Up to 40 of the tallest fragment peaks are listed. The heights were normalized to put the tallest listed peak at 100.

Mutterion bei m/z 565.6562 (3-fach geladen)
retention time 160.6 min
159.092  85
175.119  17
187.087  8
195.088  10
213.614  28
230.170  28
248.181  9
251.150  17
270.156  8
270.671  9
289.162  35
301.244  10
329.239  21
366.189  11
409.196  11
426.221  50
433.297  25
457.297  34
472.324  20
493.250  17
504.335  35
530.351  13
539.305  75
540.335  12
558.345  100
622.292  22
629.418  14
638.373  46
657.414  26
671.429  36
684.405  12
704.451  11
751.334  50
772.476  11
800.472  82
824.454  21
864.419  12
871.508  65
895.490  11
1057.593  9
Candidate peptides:
1. [TMT6plex]-VQTLEAWVIHGGR (almost certain)
Mods: a TMT 6/10/11-plex tag on the N-terminus
Formula: C74[13C]4H124N21[15N]O20
Monoisotopic mass: 1693.9467 Da
Precursor error: +0.1 ppm
Explained intensity: 75%
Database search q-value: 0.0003
Species: Homo sapiens
Observed mass: 1693.947 Da
What each peak is: W immonium = 159.092; y1 = 175.119; HG internal = 195.088; y4^2 = 213.614; intact tag = 230.170; IH internal = 251.150; y5^2 = 270.156; y3 = 289.162; a1 = 301.244; b1 = 329.239; y4-NH3 = 409.196; y4 = 426.221; b2 = 457.297; a3 = 530.351; y5 = 539.305; b3-H2O = 540.335; b3 = 558.345; y6 = 638.373; b4 = 671.429; a5 = 772.476; b5 = 800.472; y7 = 824.454; b6 = 871.508; y8 = 895.490; b7 = 1057.593

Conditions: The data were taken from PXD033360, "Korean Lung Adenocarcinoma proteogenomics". Sample origin: Homo sapiens. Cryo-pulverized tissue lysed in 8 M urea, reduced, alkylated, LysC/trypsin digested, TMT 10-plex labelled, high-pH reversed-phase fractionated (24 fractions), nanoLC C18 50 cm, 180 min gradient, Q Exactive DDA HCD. Conditions of this sample: material: lung tissue; clinical group: never-smoker lung adenocarcinoma without EGFR or ALK alteration; extract: tryptic peptides, high-pH reversed-phase fraction, global proteome; fraction: 15. The digest was prepared with trypsin. Note that the data were acquired on Q Exactive with HCD fragmentation.